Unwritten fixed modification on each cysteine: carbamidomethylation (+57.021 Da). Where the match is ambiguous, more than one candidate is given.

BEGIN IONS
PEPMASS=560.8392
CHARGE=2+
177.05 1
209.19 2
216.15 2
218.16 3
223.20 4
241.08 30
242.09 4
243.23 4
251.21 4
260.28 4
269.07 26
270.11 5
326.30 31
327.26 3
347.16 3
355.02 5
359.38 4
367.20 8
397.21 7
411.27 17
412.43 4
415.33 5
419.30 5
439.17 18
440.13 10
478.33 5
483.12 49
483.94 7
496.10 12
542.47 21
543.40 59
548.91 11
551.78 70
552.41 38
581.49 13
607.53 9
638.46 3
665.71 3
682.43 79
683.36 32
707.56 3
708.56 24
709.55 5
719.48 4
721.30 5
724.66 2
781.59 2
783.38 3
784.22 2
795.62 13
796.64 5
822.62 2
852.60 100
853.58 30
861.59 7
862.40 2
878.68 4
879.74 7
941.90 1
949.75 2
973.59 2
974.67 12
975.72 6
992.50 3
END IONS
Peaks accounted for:
241.08,a2
251.21,b2-18
260.28,y2
269.07,b2
326.30,b3
397.21,y3
411.27,a4
439.17,b4
551.78,precursor-18^2
581.49,y5
682.43,y6
683.36,y6 iso1
724.66,b7
795.62,y7
796.64,y7 iso1
852.60,y8
853.58,y8 iso1
861.59,b8
862.40,b8 iso1
974.67,b9
975.72,b9 iso1
Best hit: (+26)-ELGITALHIK
Match confidence: toss-up
Measured neutral mass: 1119.664 Da

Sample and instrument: The material is from Homo sapiens. Conditions of this sample: strain: MCF-7; material: cells; extract: immunoprecipitate, in-gel trypsin digest. Digestion protease: trypsin. Low-resolution MS/MS; allow 0.5 m/z on fragment masses.